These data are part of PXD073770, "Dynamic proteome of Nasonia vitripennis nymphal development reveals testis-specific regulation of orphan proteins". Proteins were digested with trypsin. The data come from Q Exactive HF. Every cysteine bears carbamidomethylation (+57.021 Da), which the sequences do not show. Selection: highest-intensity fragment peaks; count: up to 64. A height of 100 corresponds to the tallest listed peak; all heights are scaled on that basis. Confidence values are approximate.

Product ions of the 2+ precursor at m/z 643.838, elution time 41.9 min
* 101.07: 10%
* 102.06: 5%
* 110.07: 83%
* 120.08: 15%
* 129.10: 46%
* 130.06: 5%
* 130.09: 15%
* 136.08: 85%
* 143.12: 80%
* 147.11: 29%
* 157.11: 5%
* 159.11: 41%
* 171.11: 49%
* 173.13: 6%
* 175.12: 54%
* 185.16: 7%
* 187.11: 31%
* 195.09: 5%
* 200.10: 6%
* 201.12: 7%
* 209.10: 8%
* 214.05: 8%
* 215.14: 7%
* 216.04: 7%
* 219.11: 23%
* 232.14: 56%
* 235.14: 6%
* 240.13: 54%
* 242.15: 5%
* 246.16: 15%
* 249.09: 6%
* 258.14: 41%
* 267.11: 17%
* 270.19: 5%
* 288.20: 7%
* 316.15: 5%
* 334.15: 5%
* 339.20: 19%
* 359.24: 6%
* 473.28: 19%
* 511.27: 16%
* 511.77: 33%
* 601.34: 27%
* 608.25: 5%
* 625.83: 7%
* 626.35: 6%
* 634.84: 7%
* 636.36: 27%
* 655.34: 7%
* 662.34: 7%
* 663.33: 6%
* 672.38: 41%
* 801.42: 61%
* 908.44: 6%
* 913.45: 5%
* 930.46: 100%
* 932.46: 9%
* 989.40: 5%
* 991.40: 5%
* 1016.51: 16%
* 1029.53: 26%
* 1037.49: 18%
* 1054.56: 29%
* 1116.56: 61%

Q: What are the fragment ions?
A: 101.07 [immonium Q]; 102.06 [immonium E]; 143.12 [a(2)]; 157.11 [y(1)-H2O]; 159.11 [int(VS-CO)]; 171.11 [b(2)]; 175.12 [y(1)]; 187.11 [int(VS)]; 200.10 [int(AQ)]; 240.13 [b(3)-H2O]; 246.16 [y(2)]; 258.14 [b(3)]; 316.15 [int(SVE)]; 339.20 [b(4)-H2O]; 359.24 [y(3)]; 473.28 [y(4)]; 601.34 [y(5)]; 634.84 [parent-H2O++]; 672.38 [y(6)]; 801.42 [y(7)]; 930.46 [y(8)]; 1029.53 [y(9)]; 1116.56 [y(10)]

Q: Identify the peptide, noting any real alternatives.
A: AVSVEEAQNLAR
Probability correct: 99%

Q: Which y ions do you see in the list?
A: y1, y2, y3, y4, y5, y6, y7, y8, y9 and y10.

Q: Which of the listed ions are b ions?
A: b2 and b3.